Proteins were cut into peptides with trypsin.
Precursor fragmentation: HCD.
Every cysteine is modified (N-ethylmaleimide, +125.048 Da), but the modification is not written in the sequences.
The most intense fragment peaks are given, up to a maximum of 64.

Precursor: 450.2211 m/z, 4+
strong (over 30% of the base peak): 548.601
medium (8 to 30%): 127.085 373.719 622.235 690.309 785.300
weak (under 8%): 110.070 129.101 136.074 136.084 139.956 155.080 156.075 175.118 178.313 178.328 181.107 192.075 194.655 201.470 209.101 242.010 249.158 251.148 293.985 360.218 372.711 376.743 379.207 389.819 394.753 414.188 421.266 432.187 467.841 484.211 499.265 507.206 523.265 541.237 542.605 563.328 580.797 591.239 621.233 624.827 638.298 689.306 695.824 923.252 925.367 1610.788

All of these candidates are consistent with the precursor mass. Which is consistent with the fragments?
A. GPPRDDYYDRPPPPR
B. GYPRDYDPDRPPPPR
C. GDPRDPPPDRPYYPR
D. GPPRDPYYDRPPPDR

Best fit: A

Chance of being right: 99%
Fragment ions: 548.601 = y13(3+), 127.085 = a2, 136.074 = imm Y, 563.328 = y5, 580.797 = y9(2+), 360.218 = y6(2+), 499.265 = y8(2+), 484.211 = int. PRDD, 638.298 = b6, 155.080 = b2, 175.118 = y1, 695.824 = y11(2+), 523.265 = b5